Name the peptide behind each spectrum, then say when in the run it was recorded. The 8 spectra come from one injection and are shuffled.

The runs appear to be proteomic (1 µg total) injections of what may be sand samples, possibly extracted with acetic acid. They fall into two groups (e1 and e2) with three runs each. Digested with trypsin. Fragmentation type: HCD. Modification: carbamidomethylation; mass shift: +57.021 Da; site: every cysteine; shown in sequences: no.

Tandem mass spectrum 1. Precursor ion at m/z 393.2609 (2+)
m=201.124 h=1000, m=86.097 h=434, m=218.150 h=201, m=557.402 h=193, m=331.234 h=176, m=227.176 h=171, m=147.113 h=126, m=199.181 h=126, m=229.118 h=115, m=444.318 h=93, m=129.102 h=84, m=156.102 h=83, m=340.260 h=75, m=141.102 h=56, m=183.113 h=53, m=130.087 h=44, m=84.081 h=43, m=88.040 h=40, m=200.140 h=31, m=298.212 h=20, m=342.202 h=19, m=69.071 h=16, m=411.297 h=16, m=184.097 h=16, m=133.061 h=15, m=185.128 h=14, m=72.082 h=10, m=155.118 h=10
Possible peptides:
1) DILILAK 98%
Explained peaks: 84.081 -> imm. K-NH3; 86.097 -> imm. L/I; 88.040 -> a1; 129.102 -> y1-H2O; 130.087 -> y1-NH3; 147.113 -> y1; 185.128 -> internal LA; 199.181 -> internal IL-CO; 200.140 -> y2-H2O; 201.124 -> a2; 218.150 -> y2; 227.176 -> internal IL; 229.118 -> b2; 298.212 -> internal ILA; 331.234 -> y3; 340.260 -> internal ILI; 342.202 -> b3; 411.297 -> internal LILA; 444.318 -> y4; 557.402 -> y5
Recorded at 43.3 min

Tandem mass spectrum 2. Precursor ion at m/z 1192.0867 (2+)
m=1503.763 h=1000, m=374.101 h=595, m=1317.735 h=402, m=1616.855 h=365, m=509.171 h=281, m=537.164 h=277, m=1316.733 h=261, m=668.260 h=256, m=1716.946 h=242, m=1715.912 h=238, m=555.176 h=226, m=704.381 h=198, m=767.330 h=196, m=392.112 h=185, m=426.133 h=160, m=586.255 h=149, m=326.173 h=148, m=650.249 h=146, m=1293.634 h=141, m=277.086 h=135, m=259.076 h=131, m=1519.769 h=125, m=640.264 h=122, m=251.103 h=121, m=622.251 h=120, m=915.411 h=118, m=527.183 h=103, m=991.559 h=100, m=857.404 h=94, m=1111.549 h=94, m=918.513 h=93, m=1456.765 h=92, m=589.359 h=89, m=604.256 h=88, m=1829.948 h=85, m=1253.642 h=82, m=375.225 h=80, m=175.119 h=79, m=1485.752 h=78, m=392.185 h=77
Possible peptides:
1) EM[+15.9949]DYIVLPIDMETIDTLVEK 99%
Explained peaks: 259.076 -> b2-H2O; 277.086 -> b2; 326.173 -> internal PID; 374.101 -> b3-H2O; 375.225 -> y3; 392.112 -> b3; 426.133 -> internal M[+15.9949]DY; 527.183 -> a4; 537.164 -> b4-H2O; 555.176 -> b4; 586.255 -> internal PIDME; 589.359 -> y5; 640.264 -> a5; 650.249 -> b5-H2O; 668.260 -> b5; 704.381 -> y6; 767.330 -> b6; 918.513 -> y8; 1293.634 -> y11; 1485.752 -> y13-H2O; 1503.763 -> y13; 1616.855 -> y14; 1715.912 -> y15
Recorded at 90.5 min

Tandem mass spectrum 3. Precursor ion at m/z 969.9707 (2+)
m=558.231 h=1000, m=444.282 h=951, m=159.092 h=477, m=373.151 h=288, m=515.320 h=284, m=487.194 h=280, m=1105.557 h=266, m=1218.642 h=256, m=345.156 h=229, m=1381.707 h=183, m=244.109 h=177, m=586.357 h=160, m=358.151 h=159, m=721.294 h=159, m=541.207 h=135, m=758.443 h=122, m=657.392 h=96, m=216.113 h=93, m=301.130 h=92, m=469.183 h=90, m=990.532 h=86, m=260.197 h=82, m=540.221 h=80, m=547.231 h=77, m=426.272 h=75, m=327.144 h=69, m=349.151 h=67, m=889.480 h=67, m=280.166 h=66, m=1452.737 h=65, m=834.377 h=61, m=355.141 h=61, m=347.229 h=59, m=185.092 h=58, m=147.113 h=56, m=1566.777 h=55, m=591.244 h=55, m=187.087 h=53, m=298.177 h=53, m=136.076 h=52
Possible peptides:
1) [+42.0106]-SGWNAYIDTMTAAAPSIK 99%
Explained peaks: 136.076 -> imm. Y; 147.113 -> y1; 159.092 -> imm. W; 185.092 -> internal PS; 216.113 -> internal GW-CO; 244.109 -> internal GW; 260.197 -> y2; 280.166 -> internal PSI-H2O; 298.177 -> internal PSI; 301.130 -> internal WN; 345.156 -> a3; 347.229 -> y3; 349.151 -> internal NAY; 355.141 -> b3-H2O; 358.151 -> internal GWN; 373.151 -> b3; 426.272 -> y4-H2O; 444.282 -> y4; 469.183 -> b4-H2O; 487.194 -> b4; 515.320 -> y5; 540.221 -> b5-H2O; 541.207 -> b5-NH3; 558.231 -> b5; 586.357 -> y6; 657.392 -> y7; 721.294 -> b6; 758.443 -> y8; 834.377 -> b7; 889.480 -> y9; 990.532 -> y10; 1105.557 -> y11; 1218.642 -> y12; 1381.707 -> y13; 1452.737 -> y14; 1566.777 -> y15
Recorded at 78.1 min

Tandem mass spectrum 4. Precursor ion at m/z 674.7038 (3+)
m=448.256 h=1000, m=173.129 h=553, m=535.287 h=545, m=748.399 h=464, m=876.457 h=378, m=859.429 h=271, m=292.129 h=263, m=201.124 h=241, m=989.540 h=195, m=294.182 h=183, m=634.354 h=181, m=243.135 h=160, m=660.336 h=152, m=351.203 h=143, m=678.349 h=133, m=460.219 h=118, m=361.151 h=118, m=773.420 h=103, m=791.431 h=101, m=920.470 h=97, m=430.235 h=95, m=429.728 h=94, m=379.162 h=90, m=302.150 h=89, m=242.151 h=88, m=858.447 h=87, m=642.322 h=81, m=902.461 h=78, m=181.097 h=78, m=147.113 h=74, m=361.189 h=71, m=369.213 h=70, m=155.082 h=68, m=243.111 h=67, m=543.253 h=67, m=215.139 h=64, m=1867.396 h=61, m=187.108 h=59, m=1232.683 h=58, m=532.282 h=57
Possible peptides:
1) TVYQSVIELLQNVSPGFK 99%
Explained peaks: 147.113 -> y1; 155.082 -> internal PG; 173.129 -> a2; 187.108 -> internal SV; 201.124 -> b2; 215.139 -> internal IE-CO; 242.151 -> internal LQ; 243.111 -> internal QN; 243.135 -> internal IE; 292.129 -> internal YQ; 294.182 -> y2; 302.150 -> internal PGF; 351.203 -> y3; 361.151 -> internal YQS-H2O; 379.162 -> internal YQS; 429.728 -> y8-H2O(2+); 448.256 -> y4; 535.287 -> y5; 634.354 -> y6; 660.336 -> b6-H2O; 678.349 -> b6; 748.399 -> y7; 773.420 -> b7-H2O; 791.431 -> b7; 858.447 -> y8-H2O; 859.429 -> y8-NH3; 876.457 -> y8; 902.461 -> b8-H2O; 920.470 -> b8; 989.540 -> y9
Recorded at 95.0 min

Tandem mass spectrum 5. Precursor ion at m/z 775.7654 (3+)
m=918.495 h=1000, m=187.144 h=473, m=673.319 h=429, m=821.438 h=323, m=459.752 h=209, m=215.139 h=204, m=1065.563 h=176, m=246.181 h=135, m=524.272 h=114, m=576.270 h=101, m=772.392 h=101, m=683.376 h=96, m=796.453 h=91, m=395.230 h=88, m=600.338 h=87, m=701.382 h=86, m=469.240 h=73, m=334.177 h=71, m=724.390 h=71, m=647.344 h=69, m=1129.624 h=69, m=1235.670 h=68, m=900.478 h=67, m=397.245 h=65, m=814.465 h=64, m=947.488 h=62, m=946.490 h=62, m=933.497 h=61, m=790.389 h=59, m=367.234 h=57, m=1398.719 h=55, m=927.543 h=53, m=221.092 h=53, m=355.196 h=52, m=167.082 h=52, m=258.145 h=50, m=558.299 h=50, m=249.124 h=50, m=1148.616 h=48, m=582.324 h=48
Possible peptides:
1) TIISAQSLLYGLFPPSLYDVK 99%
Explained peaks: 187.144 -> a2; 215.139 -> b2; 221.092 -> internal YG; 246.181 -> y2; 334.177 -> internal LYG; 395.230 -> internal PPSL; 397.245 -> b4-H2O; 459.752 -> y8(2+); 524.272 -> y4; 576.270 -> internal PSLYD; 673.319 -> internal PPSLYD; 683.376 -> b7-H2O; 701.382 -> b7; 724.390 -> y6; 796.453 -> b8-H2O; 814.465 -> b8; 821.438 -> y7; 900.478 -> y8-H2O; 918.495 -> y8; 927.543 -> b9; 1065.563 -> y9; 1129.624 -> b11-H2O; 1235.670 -> y11; 1398.719 -> y12
Recorded at 95.0 min

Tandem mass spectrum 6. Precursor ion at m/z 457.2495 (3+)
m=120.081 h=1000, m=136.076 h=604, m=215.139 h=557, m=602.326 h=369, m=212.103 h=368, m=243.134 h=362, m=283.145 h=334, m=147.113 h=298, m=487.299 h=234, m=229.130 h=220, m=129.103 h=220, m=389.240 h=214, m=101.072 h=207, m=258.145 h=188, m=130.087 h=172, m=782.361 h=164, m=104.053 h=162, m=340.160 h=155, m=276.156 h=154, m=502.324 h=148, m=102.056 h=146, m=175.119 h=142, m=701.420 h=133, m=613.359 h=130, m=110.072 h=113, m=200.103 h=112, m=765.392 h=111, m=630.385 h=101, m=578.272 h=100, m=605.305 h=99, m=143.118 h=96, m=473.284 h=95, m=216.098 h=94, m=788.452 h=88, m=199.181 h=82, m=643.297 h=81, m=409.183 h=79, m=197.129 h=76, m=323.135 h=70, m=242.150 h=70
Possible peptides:
1) LEPNQSAQILEK 99%
Explained peaks: 101.072 -> imm. Q; 102.056 -> imm. E; 129.103 -> y1-H2O; 130.087 -> y1-NH3; 147.113 -> y1; 215.139 -> a2; 243.134 -> b2; 258.145 -> y2-H2O; 276.156 -> y2; 340.160 -> internal PNQ; 389.240 -> y3; 502.324 -> y4; 613.359 -> y5-NH3; 630.385 -> y5; 701.420 -> y6; 788.452 -> y7
Recorded at 29.4 min

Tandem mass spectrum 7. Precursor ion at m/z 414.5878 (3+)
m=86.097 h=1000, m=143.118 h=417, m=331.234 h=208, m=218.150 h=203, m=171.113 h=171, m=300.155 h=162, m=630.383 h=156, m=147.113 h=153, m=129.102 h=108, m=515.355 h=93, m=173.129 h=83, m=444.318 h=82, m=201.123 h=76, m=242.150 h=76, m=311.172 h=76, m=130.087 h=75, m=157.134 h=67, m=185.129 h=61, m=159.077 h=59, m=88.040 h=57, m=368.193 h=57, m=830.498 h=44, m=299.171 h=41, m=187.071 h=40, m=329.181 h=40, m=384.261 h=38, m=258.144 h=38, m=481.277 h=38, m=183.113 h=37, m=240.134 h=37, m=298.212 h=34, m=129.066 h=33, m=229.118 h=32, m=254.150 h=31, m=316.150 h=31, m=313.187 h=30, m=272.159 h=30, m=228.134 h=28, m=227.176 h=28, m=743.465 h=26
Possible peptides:
1) AVAGLSLDAILAK 99%
Explained peaks: 86.097 -> imm. L/I; 88.040 -> imm. D; 129.066 -> internal AG; 129.102 -> y1-H2O; 130.087 -> y1-NH3; 143.118 -> a2; 147.113 -> y1; 157.134 -> internal AI-CO; 159.077 -> internal DA-CO; 171.113 -> b2; 185.129 -> internal AI; 187.071 -> internal DA; 201.123 -> y2-NH3; 218.150 -> y2; 227.176 -> internal IL; 228.134 -> internal VAG; 229.118 -> internal LD; 240.134 -> internal GLS-H2O; 242.150 -> b3; 258.144 -> internal GLS; 298.212 -> internal AIL; 299.171 -> b4; 300.155 -> internal LDA; 316.150 -> internal SLD; 329.181 -> internal AGLS; 331.234 -> y3; 444.318 -> y4; 481.277 -> b6-H2O; 515.355 -> y5; 630.383 -> y6; 743.465 -> y7; 830.498 -> y8
Recorded at 63.1 min

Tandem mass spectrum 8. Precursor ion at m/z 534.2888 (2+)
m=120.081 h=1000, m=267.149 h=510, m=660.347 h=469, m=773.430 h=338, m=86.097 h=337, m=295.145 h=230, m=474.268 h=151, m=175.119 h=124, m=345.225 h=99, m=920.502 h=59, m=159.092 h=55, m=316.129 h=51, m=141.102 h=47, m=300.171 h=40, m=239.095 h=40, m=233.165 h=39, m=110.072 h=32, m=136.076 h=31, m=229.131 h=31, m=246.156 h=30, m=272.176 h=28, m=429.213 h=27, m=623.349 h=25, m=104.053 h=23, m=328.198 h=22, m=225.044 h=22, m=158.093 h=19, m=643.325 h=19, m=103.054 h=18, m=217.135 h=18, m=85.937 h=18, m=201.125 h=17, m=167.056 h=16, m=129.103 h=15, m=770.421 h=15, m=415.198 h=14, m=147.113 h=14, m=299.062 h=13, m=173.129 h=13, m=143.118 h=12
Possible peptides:
1) FFIWEVAR 99%
Explained peaks: 86.097 -> imm. L/I; 120.081 -> imm. F; 158.093 -> y1-NH3; 159.092 -> imm. W; 175.119 -> y1; 229.131 -> y2-NH3; 246.156 -> y2; 267.149 -> a2; 272.176 -> internal IW-CO; 295.145 -> b2; 300.171 -> internal IW; 316.129 -> internal WE; 328.198 -> y3-NH3; 345.225 -> y3; 415.198 -> internal WEV; 429.213 -> internal IWE; 474.268 -> y4; 643.325 -> y5-NH3; 660.347 -> y5; 773.430 -> y6; 920.502 -> y7
Recorded at 64.3 min